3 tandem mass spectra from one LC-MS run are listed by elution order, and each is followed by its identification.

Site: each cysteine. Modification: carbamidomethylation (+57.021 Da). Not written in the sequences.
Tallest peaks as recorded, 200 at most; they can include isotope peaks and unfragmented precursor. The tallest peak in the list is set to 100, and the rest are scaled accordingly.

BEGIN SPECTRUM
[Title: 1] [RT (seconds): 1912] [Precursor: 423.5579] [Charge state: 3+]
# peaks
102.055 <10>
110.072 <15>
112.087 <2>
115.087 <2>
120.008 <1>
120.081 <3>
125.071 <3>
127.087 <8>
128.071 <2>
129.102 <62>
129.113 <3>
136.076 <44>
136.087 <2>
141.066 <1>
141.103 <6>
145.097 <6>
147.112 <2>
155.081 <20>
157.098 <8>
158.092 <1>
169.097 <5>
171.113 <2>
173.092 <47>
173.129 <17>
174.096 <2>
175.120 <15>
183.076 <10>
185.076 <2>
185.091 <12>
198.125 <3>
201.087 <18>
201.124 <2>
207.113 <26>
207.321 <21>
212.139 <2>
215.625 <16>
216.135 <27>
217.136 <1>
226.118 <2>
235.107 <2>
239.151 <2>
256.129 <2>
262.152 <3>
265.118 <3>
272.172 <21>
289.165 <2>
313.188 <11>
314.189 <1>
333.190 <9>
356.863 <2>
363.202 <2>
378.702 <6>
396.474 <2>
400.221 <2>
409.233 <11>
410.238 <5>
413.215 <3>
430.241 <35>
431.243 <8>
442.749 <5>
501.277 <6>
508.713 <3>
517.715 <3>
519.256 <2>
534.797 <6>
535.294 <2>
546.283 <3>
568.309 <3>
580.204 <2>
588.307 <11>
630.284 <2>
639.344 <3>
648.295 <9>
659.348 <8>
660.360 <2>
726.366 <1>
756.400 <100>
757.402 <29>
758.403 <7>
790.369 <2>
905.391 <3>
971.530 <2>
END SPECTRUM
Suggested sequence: (ac)-ASPSKPASAPASR (prob. 99%)
Elemental formula: C53H89N17O19
Calculated mass: 1267.6521 Da
Error: -0.2 ppm
Intensity explained: 60%
Cleavages seen: 11 of 12
Taxon: Homo sapiens
What each peak is: 175.12 -> y1 | 262.15 -> y2 | 333.19 -> y3 | 430.24 -> y4 | 215.63 -> y4^2+ | 501.28 -> y5 | 588.31 -> y6 | 659.35 -> y7 | 756.40 -> y8 | 378.70 -> y8^2+ | 442.75 -> y9^2+ | 971.53 -> y10 | 534.80 -> y11^2+ | 356.86 -> y11^3+ | 201.09 -> b2 | 158.09 -> y1-NH3 | 413.22 -> y4-NH3 | 207.11 -> y4-NH3^2+ | 183.08 -> b2-H2O | 173.09 -> a2 | 141.10 -> internal PA-CO | 157.10 -> internal SP-CO | 169.10 -> internal PA | 185.09 -> internal SP | 198.13 -> internal SK-H2O | 216.14 -> internal SK | 256.13 -> internal PAS | 313.19 -> internal PSK | 400.22 -> internal SPSK | 410.24 -> internal PSKP | 568.31 -> internal PSKPAS | 112.09 -> imm(R-NH3) | 129.11 -> imm(R) | 174.10 -> a2 M+1 | 217.14 -> internal SK M+1 | 314.19 -> internal PSK M+1 | 431.24 -> y4 M+1 | 535.29 -> y11^2+ M+1 | 757.40 -> y8 M+1 | 758.40 -> y8 M+2

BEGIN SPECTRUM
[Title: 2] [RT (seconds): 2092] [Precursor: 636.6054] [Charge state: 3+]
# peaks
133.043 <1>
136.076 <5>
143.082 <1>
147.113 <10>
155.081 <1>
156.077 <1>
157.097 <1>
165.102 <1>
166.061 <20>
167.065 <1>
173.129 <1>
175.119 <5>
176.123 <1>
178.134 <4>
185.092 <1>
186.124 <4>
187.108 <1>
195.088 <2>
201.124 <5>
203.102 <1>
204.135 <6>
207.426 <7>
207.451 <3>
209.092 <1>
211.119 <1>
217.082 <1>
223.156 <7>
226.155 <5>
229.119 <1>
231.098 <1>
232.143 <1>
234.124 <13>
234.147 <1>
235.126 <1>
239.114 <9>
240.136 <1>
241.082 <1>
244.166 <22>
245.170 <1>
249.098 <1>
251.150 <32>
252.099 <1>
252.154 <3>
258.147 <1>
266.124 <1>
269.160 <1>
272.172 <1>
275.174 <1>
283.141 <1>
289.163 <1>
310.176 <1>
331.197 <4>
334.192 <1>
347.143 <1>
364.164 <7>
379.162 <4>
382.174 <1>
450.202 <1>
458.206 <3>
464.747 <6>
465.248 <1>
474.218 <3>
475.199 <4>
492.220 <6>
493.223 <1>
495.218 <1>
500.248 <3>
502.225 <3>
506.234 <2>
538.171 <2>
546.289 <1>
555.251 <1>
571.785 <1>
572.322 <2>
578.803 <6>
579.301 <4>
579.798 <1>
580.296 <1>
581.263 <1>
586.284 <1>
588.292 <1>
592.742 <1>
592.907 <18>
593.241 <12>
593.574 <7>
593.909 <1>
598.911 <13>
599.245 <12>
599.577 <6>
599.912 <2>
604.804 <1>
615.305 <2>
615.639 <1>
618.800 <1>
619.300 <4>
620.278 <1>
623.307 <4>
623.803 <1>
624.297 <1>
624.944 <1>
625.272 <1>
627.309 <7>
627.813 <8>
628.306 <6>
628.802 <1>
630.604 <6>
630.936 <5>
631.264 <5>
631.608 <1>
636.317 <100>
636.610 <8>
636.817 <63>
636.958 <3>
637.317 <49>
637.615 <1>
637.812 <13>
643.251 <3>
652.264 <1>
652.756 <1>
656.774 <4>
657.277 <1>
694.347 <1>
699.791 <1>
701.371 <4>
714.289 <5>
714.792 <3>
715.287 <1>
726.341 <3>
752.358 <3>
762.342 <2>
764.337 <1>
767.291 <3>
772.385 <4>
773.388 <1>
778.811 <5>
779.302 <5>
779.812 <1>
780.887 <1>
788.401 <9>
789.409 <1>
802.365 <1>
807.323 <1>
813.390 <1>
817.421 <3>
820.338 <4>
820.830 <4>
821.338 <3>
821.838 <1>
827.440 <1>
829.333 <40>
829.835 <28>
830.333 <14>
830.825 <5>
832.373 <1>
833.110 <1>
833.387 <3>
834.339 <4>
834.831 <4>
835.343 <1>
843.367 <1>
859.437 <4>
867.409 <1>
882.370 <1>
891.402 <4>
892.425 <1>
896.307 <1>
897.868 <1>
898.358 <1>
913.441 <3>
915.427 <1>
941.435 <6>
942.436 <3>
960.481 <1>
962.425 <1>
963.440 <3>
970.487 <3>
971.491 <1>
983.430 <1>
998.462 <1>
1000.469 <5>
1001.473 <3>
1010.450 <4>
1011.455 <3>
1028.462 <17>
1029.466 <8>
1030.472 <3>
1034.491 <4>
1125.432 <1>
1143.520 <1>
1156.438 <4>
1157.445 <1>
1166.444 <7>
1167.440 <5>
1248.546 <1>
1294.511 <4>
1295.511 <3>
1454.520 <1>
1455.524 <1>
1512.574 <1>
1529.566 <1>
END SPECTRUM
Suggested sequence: IHTEDRPYECDQCGK (prob. 99%)
Elemental formula: C77H118N24O29S2
Calculated mass: 1906.7938 Da
Error: +0.3 ppm
Intensity explained: 30%
Cleavages seen: 11 of 14
Taxon: Homo sapiens
What each peak is: 147.11 -> y1 | 204.14 -> y2 | 364.16 -> y3 | 492.22 -> y4 | 767.29 -> y6 | 1156.44 -> y9 | 656.77 -> y10^2+ | 714.29 -> y11^2+ | 778.81 -> y12^2+ | 829.33 -> y13^2+ | 897.87 -> y14^2+ | 598.91 -> y14^3+ | 251.15 -> b2 | 752.36 -> b6 | 186.12 -> y2-H2O | 187.11 -> y2-NH3 | 347.14 -> y3-NH3 | 475.20 -> y4-NH3 | 1294.51 -> y10-H2O | 820.34 -> y13-H2O^2+ | 820.83 -> y13-NH3^2+ | 334.19 -> b3-H2O | 699.79 -> b11-H2O^2+ | 223.16 -> a2 | 630.60 -> prec-H2O^3+ | 636.61 -> prec^3+ | 502.23 -> internal TEDR | 133.04 -> imm(C(cam)) | 136.08 -> imm(Y) | 252.15 -> b2 M+1 | 493.22 -> y4 M+1 | 599.25 -> y14^3+ M+1 | 599.58 -> y14^3+ M+2 | 599.91 -> y14^3+ M+3 | 630.94 -> prec-H2O^3+ M+1 | 631.26 -> prec-H2O^3+ M+2 | 657.28 -> y10^2+ M+1 | 714.79 -> y11^2+ M+1 | 715.29 -> y11^2+ M+2 | 821.34 -> y13-NH3^2+ M+1 | 821.84 -> y13-NH3^2+ M+2 | 829.84 -> y13^2+ M+1 | 830.33 -> y13^2+ M+2 | 1157.45 -> y9 M+1 | 1295.51 -> y10-H2O M+1
Likely interfering peptide: EPSTASGGGQLNR, 2+, precursor 637.31. Ions: 175.12 -> y1 | 289.16 -> y2 | 701.37 -> y7 | 788.40 -> y8 | 859.44 -> y9 | 960.48 -> y10

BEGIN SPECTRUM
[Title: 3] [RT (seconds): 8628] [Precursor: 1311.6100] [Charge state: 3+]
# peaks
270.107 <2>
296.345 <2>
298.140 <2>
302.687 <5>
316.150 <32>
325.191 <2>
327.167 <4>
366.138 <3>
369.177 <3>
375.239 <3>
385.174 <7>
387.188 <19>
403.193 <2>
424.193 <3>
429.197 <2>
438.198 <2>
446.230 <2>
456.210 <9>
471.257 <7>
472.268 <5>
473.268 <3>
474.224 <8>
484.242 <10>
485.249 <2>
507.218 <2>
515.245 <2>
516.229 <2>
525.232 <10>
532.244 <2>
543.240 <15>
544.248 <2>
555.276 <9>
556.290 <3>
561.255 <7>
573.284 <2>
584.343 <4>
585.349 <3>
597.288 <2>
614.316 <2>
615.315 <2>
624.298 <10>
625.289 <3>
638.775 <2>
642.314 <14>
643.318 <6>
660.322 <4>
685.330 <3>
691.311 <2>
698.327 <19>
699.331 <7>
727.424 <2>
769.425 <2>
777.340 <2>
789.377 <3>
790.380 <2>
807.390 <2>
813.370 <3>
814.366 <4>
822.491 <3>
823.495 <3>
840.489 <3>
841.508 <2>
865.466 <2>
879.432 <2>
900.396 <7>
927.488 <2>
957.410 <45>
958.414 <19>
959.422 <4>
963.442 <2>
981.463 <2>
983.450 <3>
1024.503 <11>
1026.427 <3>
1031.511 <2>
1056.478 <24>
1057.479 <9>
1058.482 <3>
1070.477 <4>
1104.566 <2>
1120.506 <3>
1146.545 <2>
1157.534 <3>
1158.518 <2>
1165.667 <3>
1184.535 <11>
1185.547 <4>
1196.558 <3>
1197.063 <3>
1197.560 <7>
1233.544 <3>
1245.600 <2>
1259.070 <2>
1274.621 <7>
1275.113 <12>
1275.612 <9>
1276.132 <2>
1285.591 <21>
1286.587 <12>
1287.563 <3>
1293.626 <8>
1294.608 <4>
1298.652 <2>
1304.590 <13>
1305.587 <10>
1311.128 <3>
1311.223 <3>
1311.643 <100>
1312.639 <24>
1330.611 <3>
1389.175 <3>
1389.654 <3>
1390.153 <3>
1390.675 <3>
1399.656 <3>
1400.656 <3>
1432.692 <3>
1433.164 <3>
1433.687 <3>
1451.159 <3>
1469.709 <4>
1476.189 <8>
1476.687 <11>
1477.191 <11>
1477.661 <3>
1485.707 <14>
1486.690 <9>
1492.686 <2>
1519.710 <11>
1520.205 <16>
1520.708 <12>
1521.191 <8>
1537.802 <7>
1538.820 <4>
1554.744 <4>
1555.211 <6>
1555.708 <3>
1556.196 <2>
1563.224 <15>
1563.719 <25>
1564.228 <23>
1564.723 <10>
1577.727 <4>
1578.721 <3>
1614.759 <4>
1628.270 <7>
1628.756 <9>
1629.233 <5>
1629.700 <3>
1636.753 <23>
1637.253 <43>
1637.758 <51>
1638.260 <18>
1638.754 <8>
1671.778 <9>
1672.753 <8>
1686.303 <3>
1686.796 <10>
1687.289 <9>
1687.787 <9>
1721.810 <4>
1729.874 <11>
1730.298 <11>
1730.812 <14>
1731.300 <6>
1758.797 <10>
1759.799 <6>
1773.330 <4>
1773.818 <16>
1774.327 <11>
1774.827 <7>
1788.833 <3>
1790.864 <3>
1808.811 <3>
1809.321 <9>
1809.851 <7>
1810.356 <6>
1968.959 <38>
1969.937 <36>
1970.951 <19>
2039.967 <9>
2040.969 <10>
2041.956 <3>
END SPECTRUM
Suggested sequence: SEVASSVFSSSSTQGVTNHAPLSGESLTQVGSDCYTVR at M+1 (prob. 90%)
Elemental formula: C163H259N47O64S
Calculated mass: 3930.8178 Da
Intensity explained: 59%
Cleavages seen: 26 of 37
Taxon: Homo sapiens
What each peak is: 375.24 -> y3 | 698.33 -> y5 | 813.37 -> y6 | 900.40 -> y7 | 957.41 -> y8 | 1056.48 -> y9 | 1184.54 -> y10 | 1285.59 -> y11 | 1485.71 -> y13 | 1614.76 -> y14 | 1671.78 -> y15 | 1758.80 -> y16 | 1968.96 -> y18 | 2039.97 -> y19 | 1196.56 -> y22^2+ | 1274.62 -> y24^2+ | 1389.18 -> y26^2+ | 1432.69 -> y27^2+ | 1476.19 -> y28^2+ | 1519.71 -> y29^2+ | 1563.22 -> y30^2+ | 1636.75 -> y31^2+ | 1686.30 -> y32^2+ | 1773.33 -> y34^2+ | 1808.81 -> y35^2+ | 316.15 -> b3 | 387.19 -> b4 | 474.22 -> b5 | 561.26 -> b6 | 660.32 -> b7 | 807.39 -> b8 | 981.46 -> b10 | 1554.74 -> y30-NH3^2+ | 1628.27 -> y31-NH3^2+ | 298.14 -> b3-H2O | 369.18 -> b4-H2O | 456.21 -> b5-H2O | 543.24 -> b6-H2O | 642.31 -> b7-H2O | 789.38 -> b8-H2O | 963.44 -> b10-H2O | 1259.07 -> b26-NH3^2+ | 424.19 -> internal TNHA | 484.24 -> internal PLSGE | 485.25 -> internal PLSGE M+1 | 544.25 -> b6-H2O M+1 | 643.32 -> b7-H2O M+1 | 699.33 -> y5 M+1 | 790.38 -> b8-H2O M+1 | 814.37 -> y6 M+1 | 958.41 -> y8 M+1 | 959.42 -> y8 M+2 | 1057.48 -> y9 M+1 | 1058.48 -> y9 M+2 | 1185.55 -> y10 M+1 | 1197.06 -> y22^2+ M+1 | 1197.56 -> y22^2+ M+2 | 1275.11 -> y24^2+ M+1 | 1275.61 -> y24^2+ M+2 | 1286.59 -> y11 M+1 | 1476.69 -> y28^2+ M+1 | 1477.19 -> y28^2+ M+2 | 1520.21 -> y29^2+ M+1 | 1520.71 -> y29^2+ M+2 | 1563.72 -> y30^2+ M+1 | 1564.23 -> y30^2+ M+2 | 1564.72 -> y30^2+ M+3 | 1637.25 -> y31^2+ M+1 | 1637.76 -> y31^2+ M+2 | 1638.26 -> y31^2+ M+3 | 1686.80 -> y32^2+ M+1 | 1687.29 -> y32^2+ M+2 | 1687.79 -> y32^2+ M+3 | 1759.80 -> y16 M+1 | 1773.82 -> y34^2+ M+1 | 1774.33 -> y34^2+ M+2 | 1774.83 -> y34^2+ M+3 | 1809.32 -> y35^2+ M+1 | 2040.97 -> y19 M+1 | 2041.96 -> y19 M+2

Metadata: Source species: Homo sapiens. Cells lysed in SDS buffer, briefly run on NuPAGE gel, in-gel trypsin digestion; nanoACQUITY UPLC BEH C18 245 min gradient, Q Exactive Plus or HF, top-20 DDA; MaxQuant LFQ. Conditions of this sample: strain: OVISE; material: cultured cells; genotype: ARID1A mutant with tet-inducible wild-type ARID1A; treatment: doxycycline (ARID1A induction); dose: 1 µg/ml; time: 96 h; medium: RPMI 1640 with 10% fetal calf serum. Proteins were proteolysed with trypsin. Dissociation method: HCD.